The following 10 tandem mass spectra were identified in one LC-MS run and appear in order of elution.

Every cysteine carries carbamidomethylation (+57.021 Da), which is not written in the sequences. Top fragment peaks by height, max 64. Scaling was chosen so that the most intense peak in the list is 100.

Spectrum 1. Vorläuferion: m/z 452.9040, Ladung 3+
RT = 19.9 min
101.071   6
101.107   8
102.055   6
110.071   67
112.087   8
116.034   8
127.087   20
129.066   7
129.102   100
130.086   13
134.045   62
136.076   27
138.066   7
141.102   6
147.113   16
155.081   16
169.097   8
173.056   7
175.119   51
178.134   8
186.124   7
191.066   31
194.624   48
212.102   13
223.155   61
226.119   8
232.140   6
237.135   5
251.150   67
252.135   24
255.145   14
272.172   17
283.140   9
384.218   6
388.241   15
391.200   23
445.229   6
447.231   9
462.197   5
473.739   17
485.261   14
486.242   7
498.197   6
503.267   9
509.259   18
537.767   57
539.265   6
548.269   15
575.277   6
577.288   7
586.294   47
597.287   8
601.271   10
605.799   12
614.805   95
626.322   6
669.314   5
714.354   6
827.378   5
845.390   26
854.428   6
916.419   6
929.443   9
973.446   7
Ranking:
1) KGPGAGSALDDGRR [99%]
Assigned peaks:
ion	m/z
int. GA-CO	101.071
a1	101.107
imm R-NH3	112.087
int. GP-CO	127.087
int. GA	129.066
int. GP	155.081
b2-NH3	169.097
int. DG	173.056
y1	175.119
b2	186.124
y3++	194.624
int. GPG	212.102
b6-NH3++	226.119
y4++	252.135
int. GPGA	283.140
y3	388.241
y12+++	391.200
y8++	445.229
precursor-NH3+++	447.231
y9++	473.739
y4-H2O	485.261
y4-NH3	486.242
y4	503.267
y10++	509.259
y11++	537.767
y12-H2O++	577.288
y12++	586.294
y5-NH3	601.271
y13-H2O++	605.799
y13++	614.805
b8	626.322
y6-NH3	714.354
b10	854.428
y9-NH3	929.443

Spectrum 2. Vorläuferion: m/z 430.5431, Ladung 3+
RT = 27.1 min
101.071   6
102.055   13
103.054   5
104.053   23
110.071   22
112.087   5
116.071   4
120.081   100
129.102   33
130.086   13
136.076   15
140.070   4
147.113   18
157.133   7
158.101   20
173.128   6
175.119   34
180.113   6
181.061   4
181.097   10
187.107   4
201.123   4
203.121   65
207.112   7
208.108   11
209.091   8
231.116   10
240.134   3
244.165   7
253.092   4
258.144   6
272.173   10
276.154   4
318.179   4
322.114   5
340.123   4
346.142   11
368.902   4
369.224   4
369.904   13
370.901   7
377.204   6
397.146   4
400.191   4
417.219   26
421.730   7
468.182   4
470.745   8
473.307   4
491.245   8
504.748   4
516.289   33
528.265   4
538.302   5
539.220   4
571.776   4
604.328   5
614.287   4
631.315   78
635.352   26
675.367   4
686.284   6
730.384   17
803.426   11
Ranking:
1) FSDHGAALNTEK [99%]
Assigned peaks:
ion	m/z
imm E	102.055
imm H	110.071
imm F	120.081
y1-H2O	129.102
y1-NH3	130.086
y1	147.113
a2	207.112
y2-H2O	258.144
y2	276.154
int. SDH-H2O	322.114
int. SDH	340.123
y3	377.204
int. SDHG	397.146
b8++	400.191
y9++	470.745
y4	491.245
y10++	528.265
y11++	571.776
y5	604.328
y6	675.367
b7	686.284
y8	803.426

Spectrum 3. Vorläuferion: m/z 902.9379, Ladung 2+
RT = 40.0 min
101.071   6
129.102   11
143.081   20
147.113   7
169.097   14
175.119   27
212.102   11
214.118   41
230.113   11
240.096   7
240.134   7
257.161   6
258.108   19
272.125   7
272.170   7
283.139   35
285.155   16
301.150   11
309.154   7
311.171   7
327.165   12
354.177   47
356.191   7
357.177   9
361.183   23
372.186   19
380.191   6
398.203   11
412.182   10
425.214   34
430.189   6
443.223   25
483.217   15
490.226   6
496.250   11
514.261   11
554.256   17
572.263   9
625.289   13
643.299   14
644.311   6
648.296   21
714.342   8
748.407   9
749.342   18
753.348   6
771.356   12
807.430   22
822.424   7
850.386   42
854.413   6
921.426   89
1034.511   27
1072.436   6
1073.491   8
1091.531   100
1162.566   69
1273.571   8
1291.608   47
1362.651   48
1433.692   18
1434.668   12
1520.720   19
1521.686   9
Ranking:
1) AAAASAAEAGIATTGTEGER [99%]
Assigned peaks:
ion	m/z
b2	143.081
y1	175.119
int. AAS-H2O	212.102
b3	214.118
int. AAS	230.113
int. EAG-H2O	240.096
a4	257.161
int. EAG	258.108
int. AAE	272.125
b4	285.155
int. AAAS	301.150
b5-H2O	354.177
y3	361.183
b5	372.186
b6-H2O	425.214
b6	443.223
y4	490.226
b7-H2O	496.250
b7	514.261
b8-H2O	625.289
b8	643.299
y6	648.296
b9	714.342
y7	749.342
b10-H2O	753.348
b10	771.356
y8	850.386
y9	921.426
y10	1034.511
y11	1091.531
y12	1162.566
y13	1291.608
y14	1362.651
y15	1433.692
y16	1520.720

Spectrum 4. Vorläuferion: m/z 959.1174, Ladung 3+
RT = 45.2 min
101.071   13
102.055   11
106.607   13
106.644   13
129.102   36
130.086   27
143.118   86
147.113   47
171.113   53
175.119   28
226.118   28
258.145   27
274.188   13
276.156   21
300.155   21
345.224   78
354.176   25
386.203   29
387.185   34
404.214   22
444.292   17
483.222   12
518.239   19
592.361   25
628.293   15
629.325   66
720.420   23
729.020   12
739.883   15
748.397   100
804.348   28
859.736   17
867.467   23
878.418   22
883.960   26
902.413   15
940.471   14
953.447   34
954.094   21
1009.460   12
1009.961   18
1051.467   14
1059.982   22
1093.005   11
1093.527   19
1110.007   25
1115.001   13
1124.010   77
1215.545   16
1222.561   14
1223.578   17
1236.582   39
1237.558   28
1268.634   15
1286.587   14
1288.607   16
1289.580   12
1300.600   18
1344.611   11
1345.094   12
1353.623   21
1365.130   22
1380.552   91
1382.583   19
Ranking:
1) GIEFEDESSDRDARPALETQPQQEK [90%]
Assigned peaks:
ion	m/z
imm Q	101.071
imm E	102.055
y1-H2O	129.102
y1-NH3	130.086
a2	143.118
y1	147.113
b2	171.113
int. QP	226.118
y2-H2O	258.145
y2	276.156
b3	300.155
int. QPQ	354.176
y3-H2O	386.203
y3-NH3	387.185
y3	404.214
int. PQQE	483.222
y5	629.325
y13-NH3++	739.883
y13++	748.397
b14++	804.348
y15++	883.960
y23+++	902.413
precursor-NH3+++	953.447
b18++	1009.460
b18++ isotope	1009.961
b19-NH3++	1051.467
b19++	1059.982
b20-H2O++	1115.001
b20++	1124.010
y22++	1288.607
b23++	1300.600
y23-NH3++	1344.611
b24++	1365.130
b12	1380.552

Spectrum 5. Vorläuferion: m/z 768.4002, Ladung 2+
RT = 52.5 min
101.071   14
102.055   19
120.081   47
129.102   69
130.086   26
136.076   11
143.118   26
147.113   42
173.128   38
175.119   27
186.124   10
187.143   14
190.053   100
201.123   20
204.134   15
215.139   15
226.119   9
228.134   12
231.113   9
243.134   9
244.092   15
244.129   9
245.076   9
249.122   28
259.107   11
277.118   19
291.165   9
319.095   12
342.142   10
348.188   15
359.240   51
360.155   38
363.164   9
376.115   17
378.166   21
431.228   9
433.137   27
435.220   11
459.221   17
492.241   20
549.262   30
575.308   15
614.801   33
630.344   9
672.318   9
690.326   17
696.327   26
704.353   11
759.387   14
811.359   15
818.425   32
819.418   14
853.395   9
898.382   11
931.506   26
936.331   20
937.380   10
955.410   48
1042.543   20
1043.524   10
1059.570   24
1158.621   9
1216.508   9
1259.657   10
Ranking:
1) EFTVQIKDEEGLK [98%]
Assigned peaks:
ion	m/z
imm Q	101.071
a1	102.055
imm F	120.081
y1-H2O	129.102
y1-NH3	130.086
y1	147.113
a2	249.122
b2-H2O	259.107
b2	277.118
b3-H2O	360.155
b3	378.166
b4-H2O	459.221
y5	575.308
y11++	630.344
y6-H2O	672.318
y6	690.326
precursor-H2O++	759.387
y7	818.425
y8	931.506
y9-NH3	1042.543
y9	1059.570
y10	1158.621

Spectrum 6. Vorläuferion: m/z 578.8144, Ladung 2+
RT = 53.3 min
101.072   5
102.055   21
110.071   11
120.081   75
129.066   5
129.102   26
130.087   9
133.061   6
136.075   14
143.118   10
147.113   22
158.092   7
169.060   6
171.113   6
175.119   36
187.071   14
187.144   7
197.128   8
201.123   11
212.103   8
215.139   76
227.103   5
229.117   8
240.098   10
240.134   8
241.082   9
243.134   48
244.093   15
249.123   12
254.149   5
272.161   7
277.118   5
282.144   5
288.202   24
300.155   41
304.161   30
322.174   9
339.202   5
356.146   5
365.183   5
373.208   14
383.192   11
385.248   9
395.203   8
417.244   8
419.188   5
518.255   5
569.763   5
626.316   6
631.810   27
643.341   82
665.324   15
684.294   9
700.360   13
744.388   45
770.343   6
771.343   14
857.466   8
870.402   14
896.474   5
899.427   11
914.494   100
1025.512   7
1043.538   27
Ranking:
1) IEGLTPEEIR [99%]
Assigned peaks:
ion	m/z
imm E	102.055
int. GL-CO	143.118
y1-NH3	158.092
int. EG-H2O	169.060
int. GL	171.113
y1	175.119
int. EG	187.071
a2	215.139
int. PE	227.103
b2	243.134
a3	272.161
b3-H2O	282.144
y2	288.202
b3	300.155
y5++	322.174
int. PEE	356.146
y3	417.244
y5-NH3	626.316
y5	643.341
y6	744.388
y7	857.466
y8-H2O	896.474
y8	914.494
y9	1043.538

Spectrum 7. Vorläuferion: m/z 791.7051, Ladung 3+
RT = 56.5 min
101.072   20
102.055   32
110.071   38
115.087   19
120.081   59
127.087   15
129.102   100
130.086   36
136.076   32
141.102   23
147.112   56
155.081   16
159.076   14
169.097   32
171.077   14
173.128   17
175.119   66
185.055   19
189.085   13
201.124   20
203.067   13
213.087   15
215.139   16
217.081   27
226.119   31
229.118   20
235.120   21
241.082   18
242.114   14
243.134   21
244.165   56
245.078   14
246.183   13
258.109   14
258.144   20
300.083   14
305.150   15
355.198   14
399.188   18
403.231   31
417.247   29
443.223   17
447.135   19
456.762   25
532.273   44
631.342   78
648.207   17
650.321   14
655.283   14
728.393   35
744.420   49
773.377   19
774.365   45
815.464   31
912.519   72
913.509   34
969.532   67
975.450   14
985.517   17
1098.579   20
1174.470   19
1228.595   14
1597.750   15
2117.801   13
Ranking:
1) DSDENSKPSVDTEGPALVEIDR [99%]
Assigned peaks:
ion	m/z
imm E	102.055
y1	175.119
b2-H2O	185.055
b2	203.067
int. GPA	226.119
b3-H2O	300.083
int. PSVD	399.188
y3	403.231
b4	447.135
y8++	456.762
y4	532.273
y5	631.342
b6	648.207
y6	744.420
y7	815.464
y8	912.519
y9	969.532
y10	1098.579
b11	1174.470

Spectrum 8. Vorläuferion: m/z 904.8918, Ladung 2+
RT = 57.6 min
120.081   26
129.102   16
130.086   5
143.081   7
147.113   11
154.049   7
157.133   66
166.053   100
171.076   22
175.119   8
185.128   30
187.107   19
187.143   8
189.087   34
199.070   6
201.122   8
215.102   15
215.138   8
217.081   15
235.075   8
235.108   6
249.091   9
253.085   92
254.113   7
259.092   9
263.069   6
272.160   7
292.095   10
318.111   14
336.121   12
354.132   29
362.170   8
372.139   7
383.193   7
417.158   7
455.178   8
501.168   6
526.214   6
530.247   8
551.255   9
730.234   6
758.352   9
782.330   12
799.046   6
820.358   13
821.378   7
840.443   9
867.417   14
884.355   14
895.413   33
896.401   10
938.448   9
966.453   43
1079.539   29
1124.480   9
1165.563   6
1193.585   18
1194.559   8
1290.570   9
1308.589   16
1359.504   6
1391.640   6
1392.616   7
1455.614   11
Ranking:
1) AISEELDHALNDM[+15.9949]TSM[+15.9949] [99%]
Assigned peaks:
ion	m/z
a2	157.133
y1	166.053
b2	185.128
y2-CH4SO	189.087
int. SE-H2O	199.070
int. IS	201.122
int. SE	217.081
y2-H2O	235.075
int. M[+15.9949]T	249.091
y2	253.085
int. EE	259.092
int. DM[+15.9949]	263.069
b3	272.160
y3-H2O	336.121
y3	354.132
b4-H2O	383.193
y4	501.168
y9++	526.214
b5	530.247
y6	730.234
b7	758.352
a8	867.417
b8	895.413
b9	966.453
b10	1079.539
b11	1193.585
b12	1308.589
b13-CH4SO	1391.640

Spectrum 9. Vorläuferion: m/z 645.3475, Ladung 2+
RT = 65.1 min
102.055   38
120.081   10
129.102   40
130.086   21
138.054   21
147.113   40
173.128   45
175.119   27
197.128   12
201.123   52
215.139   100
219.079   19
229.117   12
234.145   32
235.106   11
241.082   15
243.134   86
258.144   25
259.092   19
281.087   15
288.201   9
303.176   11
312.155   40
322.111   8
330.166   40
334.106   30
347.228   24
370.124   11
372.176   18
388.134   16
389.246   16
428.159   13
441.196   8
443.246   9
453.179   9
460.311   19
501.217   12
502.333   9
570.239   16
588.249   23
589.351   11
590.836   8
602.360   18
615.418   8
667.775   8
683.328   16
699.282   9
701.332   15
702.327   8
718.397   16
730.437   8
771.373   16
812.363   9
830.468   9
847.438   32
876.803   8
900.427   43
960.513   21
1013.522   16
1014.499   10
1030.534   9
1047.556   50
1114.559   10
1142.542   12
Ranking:
1) IESLEEEIISK [99%]
Assigned peaks:
ion	m/z
imm E	102.055
y1-H2O	129.102
y1-NH3	130.086
y1	147.113
int. SL-CO	173.128
int. SL	201.123
a2	215.139
y2	234.145
int. EE-H2O	241.082
b2	243.134
int. EE	259.092
b3-H2O	312.155
b3	330.166
y3	347.228
int. EEE-H2O	370.124
int. LEE	372.176
int. EEE	388.134
b4	443.246
y4	460.311
int. LEEE	501.217
y5	589.351
b6-H2O	683.328
b6	701.332
y6	718.397
b7-H2O	812.363
y7	847.438
y8	960.513
y9-NH3	1030.534
y9	1047.556

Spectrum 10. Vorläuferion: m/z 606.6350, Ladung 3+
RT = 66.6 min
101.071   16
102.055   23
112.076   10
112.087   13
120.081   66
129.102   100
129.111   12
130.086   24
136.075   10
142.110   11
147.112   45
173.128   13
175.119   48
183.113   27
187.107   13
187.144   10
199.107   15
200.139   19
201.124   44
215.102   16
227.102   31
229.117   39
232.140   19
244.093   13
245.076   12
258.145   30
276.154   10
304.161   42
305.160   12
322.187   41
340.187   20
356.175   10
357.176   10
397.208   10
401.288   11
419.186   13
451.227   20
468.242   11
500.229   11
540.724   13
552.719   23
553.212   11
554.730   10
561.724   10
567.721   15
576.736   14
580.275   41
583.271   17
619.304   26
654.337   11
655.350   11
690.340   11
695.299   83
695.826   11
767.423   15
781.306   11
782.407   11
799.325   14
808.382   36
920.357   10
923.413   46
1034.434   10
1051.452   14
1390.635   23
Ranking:
1) LDAKPELQDLDEEFR [99%]
Assigned peaks:
ion	m/z
imm Q	101.071
imm E	102.055
imm R-NH3	112.087
imm F	120.081
y1	175.119
a2	201.124
b2	229.117
y2-NH3	305.160
y2	322.187
int. PEL	340.187
int. LQD	357.176
y3	451.227
int. PELQ	468.242
y4	580.275
int. PELQD	583.271
b6	654.337
y5	695.299
y11++	695.826
b7	767.423
y6	808.382
y7	923.413
y8-NH3	1034.434
y8	1051.452
y11	1390.635

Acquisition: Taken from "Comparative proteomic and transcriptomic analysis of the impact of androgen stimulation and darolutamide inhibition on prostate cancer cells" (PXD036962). Taxonomy: Homo sapiens. Sample conditions: strain: VCaP; material: prostate cancer cell line. The digestion used trypsin. For these measurements the instrument was Q Exactive Plus and fragmentation was done by HCD.